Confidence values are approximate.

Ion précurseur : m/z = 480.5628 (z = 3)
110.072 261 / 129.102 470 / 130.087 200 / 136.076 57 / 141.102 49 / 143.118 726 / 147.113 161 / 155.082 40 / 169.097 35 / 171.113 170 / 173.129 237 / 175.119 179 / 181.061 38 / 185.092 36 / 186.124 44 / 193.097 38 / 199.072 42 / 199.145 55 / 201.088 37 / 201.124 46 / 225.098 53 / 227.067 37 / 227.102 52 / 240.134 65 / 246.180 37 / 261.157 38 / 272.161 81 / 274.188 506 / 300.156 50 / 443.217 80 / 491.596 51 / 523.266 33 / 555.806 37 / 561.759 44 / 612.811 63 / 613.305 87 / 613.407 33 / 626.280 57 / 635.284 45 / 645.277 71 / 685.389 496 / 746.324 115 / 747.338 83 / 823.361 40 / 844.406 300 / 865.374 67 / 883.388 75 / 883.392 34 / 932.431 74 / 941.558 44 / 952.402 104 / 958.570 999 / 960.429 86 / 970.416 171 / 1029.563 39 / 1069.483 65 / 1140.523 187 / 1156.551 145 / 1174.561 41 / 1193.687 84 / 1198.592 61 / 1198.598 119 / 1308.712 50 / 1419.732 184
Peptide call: [Carbamidomethyl]-LEAVSHTSDMHR, probability 0.85
Precursor mass error: +3.0 ppm | Explained intensity: 31% | Backbone bonds with an ion: 9 of 11 | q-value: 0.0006
Fragment matches:
175.119 → y1+
443.217 → y3+
645.277 → y5+
746.324 → y6+
883.388 → y7+
970.416 → y8+
1069.483 → y9+
1140.523 → y10+
635.284 → y11++
171.113 → b1+
300.156 → b2+
865.374 → y7-H2O+
952.402 → y8-H2O+
561.759 → y10-H2O++
626.280 → y11-H2O++
143.118 → a1+
272.161 → a2+
110.072 → imm(H)

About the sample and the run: The material is from Homo sapiens. Experimental condition: strain: LN308 glioblastoma cell line; material: conditioned medium (secretome); medium: serum-free DMEM; extract: ethanol-precipitated proteins, tryptic digest. Protein cleavage by trypsin. Data acquired on Q Exactive.